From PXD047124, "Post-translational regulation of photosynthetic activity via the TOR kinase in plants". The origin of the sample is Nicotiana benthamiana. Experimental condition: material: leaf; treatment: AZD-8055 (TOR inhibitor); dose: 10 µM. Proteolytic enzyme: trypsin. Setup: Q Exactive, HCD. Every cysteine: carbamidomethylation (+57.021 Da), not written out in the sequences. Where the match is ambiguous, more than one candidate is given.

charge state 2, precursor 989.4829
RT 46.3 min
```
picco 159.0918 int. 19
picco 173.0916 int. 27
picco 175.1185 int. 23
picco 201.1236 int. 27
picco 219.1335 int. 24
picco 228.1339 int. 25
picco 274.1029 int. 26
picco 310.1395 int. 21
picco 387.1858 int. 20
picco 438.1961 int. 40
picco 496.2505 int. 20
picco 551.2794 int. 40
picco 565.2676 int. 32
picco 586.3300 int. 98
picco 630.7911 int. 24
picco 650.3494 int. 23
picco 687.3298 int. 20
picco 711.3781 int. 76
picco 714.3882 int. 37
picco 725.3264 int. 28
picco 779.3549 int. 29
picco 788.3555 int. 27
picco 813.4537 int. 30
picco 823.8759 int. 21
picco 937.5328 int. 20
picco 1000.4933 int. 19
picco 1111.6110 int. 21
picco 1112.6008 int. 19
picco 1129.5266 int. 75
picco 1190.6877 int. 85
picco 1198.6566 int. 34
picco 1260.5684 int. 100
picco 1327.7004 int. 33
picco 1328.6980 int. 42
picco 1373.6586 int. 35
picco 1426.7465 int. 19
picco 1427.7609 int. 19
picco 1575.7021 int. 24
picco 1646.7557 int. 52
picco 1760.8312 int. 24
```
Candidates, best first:
* TASVHPPYFEMISDAIVT	very high
PTMs: none; Elemental formula: C90H136N20O28S; Intensity explained: 44%; Bond coverage: 9 of 17; Precursor neutral mass: 1976.951 Da; Residues the ladder does not order: T1-A2, S3-H5, P6-F9, S13-D14, V17-T18
Fragment matches:
173.09,b2
201.12,y2-H2O
219.13,y2
274.10,int. SDA
387.19,int. ISDA
496.25,b5
565.27,b10²⁺
630.79,b11²⁺
687.33,b12²⁺
779.35,b14-H2O²⁺
788.36,b14²⁺
823.88,b15²⁺
1000.49,b9
1129.53,b10
1260.57,b11
1373.66,b12
1575.70,b14
1646.76,b15